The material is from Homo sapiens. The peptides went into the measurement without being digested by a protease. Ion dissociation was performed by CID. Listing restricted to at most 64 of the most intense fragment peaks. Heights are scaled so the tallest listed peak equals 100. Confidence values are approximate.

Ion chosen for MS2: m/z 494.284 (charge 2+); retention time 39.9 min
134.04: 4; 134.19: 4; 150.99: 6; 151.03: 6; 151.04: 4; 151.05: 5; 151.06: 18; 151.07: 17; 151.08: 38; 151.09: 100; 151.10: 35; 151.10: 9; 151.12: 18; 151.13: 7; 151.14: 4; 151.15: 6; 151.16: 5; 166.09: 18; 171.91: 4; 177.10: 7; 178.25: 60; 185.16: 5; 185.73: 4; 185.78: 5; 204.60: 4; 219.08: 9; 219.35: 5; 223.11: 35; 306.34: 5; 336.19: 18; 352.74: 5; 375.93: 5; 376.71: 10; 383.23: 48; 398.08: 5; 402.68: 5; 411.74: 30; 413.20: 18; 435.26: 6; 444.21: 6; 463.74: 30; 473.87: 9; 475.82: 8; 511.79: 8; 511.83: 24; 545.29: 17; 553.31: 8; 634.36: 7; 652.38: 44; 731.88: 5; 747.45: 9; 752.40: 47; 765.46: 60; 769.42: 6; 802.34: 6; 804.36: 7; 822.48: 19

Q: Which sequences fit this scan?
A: KSHTVVIGF
Reliability: almost certain, 99%

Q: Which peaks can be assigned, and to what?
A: 166.09 [y1 +F] | 223.11 [y2 +G] | 336.19 [y3 +I] | 435.26 [y4 +V] | 553.31 [b5] | 652.38 [b6 +V] | 765.46 [b7 +I] | 383.23 [b7(2+)] | 822.48 [b8 +G] | 411.74 [b8(2+)] | 634.36 [b6-H2O] | 747.45 [b7-H2O]

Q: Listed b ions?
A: b5, b6, b7 and b8.

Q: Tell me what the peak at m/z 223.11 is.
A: That's y2 at m/z 223.11, in other words the last 2 residues (GF), charge 1+.

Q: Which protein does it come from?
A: Outer kinetochore KNL1 complex subunit KNL1 (KNL1, Q8NG31), residues 792 to 800.